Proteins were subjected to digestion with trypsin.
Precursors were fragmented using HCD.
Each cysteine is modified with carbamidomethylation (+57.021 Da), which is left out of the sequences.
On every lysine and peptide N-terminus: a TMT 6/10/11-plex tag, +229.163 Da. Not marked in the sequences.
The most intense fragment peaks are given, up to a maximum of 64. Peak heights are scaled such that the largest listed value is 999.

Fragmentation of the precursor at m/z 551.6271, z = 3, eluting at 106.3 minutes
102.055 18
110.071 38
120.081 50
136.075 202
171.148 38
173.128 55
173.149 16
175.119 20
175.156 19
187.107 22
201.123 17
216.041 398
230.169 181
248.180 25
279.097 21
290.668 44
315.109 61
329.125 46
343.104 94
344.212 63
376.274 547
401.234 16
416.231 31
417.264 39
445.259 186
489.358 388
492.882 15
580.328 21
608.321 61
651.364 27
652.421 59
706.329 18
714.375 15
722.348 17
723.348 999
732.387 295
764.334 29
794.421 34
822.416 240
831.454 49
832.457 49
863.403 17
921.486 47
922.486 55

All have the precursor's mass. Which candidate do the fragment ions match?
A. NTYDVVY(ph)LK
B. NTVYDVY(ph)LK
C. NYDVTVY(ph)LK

Final answer: A, NTYDVVY(ph)LK. Totals of matched b and y ions: 11 for A, 9 for B and 8 for C.

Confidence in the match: confident
Peak annotations:
136.075	imm Y
216.041	imm Y(ph)
230.169	cleaved tag
279.097	int. YD
315.109	int. VY(ph)-CO
343.104	int. VY(ph)
344.212	b1
376.274	y1
416.231	y4²⁺
417.264	a2
445.259	b2
489.358	y2
580.328	a3
608.321	b3
714.375	y3-H2O
723.348	b4
732.387	y3
794.421	a5
822.416	b5
831.454	y4
832.457	y4 isotope
921.486	b6
922.486	b6 isotope